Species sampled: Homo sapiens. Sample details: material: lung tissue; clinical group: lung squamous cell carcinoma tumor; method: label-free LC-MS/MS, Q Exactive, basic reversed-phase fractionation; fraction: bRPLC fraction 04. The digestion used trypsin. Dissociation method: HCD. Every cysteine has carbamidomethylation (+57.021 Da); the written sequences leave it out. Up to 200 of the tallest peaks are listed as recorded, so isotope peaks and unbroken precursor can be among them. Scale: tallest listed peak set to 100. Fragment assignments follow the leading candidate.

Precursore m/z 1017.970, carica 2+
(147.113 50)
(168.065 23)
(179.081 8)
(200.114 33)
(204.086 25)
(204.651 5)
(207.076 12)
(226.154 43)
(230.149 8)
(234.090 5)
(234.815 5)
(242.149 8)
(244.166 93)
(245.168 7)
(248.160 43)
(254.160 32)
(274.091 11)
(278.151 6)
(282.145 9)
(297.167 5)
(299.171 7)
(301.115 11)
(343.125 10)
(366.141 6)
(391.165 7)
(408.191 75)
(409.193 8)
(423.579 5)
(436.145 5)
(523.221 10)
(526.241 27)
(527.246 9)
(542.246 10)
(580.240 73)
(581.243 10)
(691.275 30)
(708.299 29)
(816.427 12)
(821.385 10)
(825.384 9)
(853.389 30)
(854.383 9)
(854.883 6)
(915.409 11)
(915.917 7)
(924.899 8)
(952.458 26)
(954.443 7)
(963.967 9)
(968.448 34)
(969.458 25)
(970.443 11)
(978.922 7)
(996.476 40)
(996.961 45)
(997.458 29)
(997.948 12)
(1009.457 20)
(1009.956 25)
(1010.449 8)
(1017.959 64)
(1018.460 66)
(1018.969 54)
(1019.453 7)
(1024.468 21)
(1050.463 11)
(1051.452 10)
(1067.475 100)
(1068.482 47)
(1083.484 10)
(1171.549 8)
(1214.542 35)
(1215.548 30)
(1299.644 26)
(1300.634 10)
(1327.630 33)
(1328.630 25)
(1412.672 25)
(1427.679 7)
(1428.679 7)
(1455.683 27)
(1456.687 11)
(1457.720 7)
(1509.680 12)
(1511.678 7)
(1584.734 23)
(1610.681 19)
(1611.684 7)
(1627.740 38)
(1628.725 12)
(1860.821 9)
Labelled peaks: y1 at 147.113, y2 at 248.160, y3 at 408.191, y4 at 523.221, y5 at 580.240, y6 at 708.299, y7 at 821.385, y8 at 968.448, y9 at 1083.484, y9(2+) at 542.246, y13 at 1509.680, b1 at 207.076, b3 at 526.241, b6 at 853.389, b7 at 952.458, b8 at 1067.475, b9 at 1214.542, b10 at 1327.630, b11 at 1455.683, b13 at 1627.740, y2-H2O at 230.149, y3-NH3 at 391.165, y6-NH3 at 691.275, b8-NH3 at 1050.463, b13-NH3 at 1610.681, a1 at 179.081, a6 at 825.384, a10 at 1299.644, precursor-NH3(2+) at 1009.457, precursor(2+) at 1017.959, int LQ at 242.149, int RP at 254.160, int LQG at 299.171, int QGD at 301.115, y3 isotope at 409.193, b3 isotope at 527.246, y5 isotope at 581.243, y8 isotope at 969.458, precursor-NH3(2+) isotope at 1009.956, precursor-NH3(2+) 2nd isotope at 1010.449, precursor(2+) isotope at 1018.460, precursor(2+) 2nd isotope at 1018.969, b8 isotope at 1068.482, b9 isotope at 1215.548, b10 isotope at 1328.630, b11 isotope at 1456.687, b13-NH3 isotope at 1611.684
Call: [Carbamyl]-YYRPTEVDFLQGDCTK (99%)
Chemical formula: C89H131N23O30S
Theoretical neutral mass: 2033.9153 Da
Matched intensity: 66%
Protein: GDP-mannose 4,6 dehydratase (GMDS, O60547)
Measured neutral mass: 2033.925 Da